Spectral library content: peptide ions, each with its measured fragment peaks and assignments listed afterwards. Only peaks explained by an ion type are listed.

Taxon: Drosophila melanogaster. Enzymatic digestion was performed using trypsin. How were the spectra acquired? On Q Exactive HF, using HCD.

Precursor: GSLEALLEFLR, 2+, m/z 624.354
[102.055,9] <E immonium>
[120.081,81] <F immonium>
[173.128,15] <SL-CO internal>
[175.119,47] <y1>
[199.180,8] <LL-CO internal>
[201.086,7] <EA internal>
[201.123,17] <SL internal>
[215.139,9] <LE-CO internal>
[227.175,8] <LL internal>
[240.134,51] <b3-H2O>
[243.132,32] <LE internal>
[258.144,7] <b3>
[271.175,7] <y2-NH3>
[288.203,15] <y2>
[314.170,9] <LEA internal>
[418.245,7] <y3-NH3>
[435.272,29] <y3>
[440.213,8] <b5-H2O>
[564.313,41] <y4>
[677.395,76] <y5>
[790.482,55] <y6>
[861.515,100] <y7>
[972.542,15] <y8-H2O>
[990.561,59] <y8>
How sure: very strong, 99%

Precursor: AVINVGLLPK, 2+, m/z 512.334
[129.102,35] <y1-H2O>
[130.086,11] <y1-NH3>
[143.118,100] <a2>
[147.113,21] <y1>
[171.113,52] <b2>
[186.124,7] <NV-CO internal>
[200.140,8] <IN-CO internal>
[214.119,14] <NV internal>
[226.155,14] <y2-H2O>
[228.134,25] <IN internal>
[244.166,82] <y2>
[270.181,6] <VGL internal>
[271.140,17] <NVG internal>
[284.197,9] <b3>
[327.202,6] <VIN internal>
[357.250,18] <y3>
[384.224,31] <INVG internal>
[398.240,6] <b4>
[469.311,9] <a5>
[480.283,13] <b5-NH3>
[497.308,18] <b5>
[527.355,23] <y5>
[626.424,17] <y6>
[723.440,6] <y7-NH3>
[740.467,31] <y7>
[853.551,20] <y8>
How sure: very strong, 99%

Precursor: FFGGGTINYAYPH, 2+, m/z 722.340
[110.072,13] <H immonium>
[120.081,100] <F immonium>
[136.076,14] <Y immonium>
[156.077,19] <y1>
[197.129,5] <TI-H2O internal>
[200.140,4] <IN-CO internal>
[215.139,4] <TI internal>
[228.135,4] <IN internal>
[235.120,15] <y2-H2O>
[253.130,34] <y2>
[267.149,32] <a2>
[278.114,3] <NY internal>
[295.144,6] <b2>
[349.150,4] <NYA internal>
[416.192,6] <y3>
[487.226,3] <y4>
[764.331,3] <y6>
[1149.533,4] <y11>
How sure: very strong, 99%

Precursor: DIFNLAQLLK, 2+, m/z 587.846
[101.071,5] <Q immonium>
[120.080,64] <F immonium>
[129.101,16] <y1-H2O>
[130.086,12] <y1-NH3>
[147.112,23] <y1>
[200.102,7] <AQ internal>
[201.122,100] <a2>
[228.133,6] <NL internal>
[229.117,19] <b2>
[260.195,7] <y2>
[262.117,15] <FN internal>
[313.185,14] <LAQ internal>
[373.279,8] <y3>
[375.199,7] <IFN internal>
[426.267,3] <LAQL internal>
[484.309,3] <y4-NH3>
[501.335,9] <y4>
[572.374,17] <y5>
[685.459,10] <y6>
[782.474,3] <y7-NH3>
[799.499,10] <y7>
[946.573,14] <y8>
How sure: very strong, 99%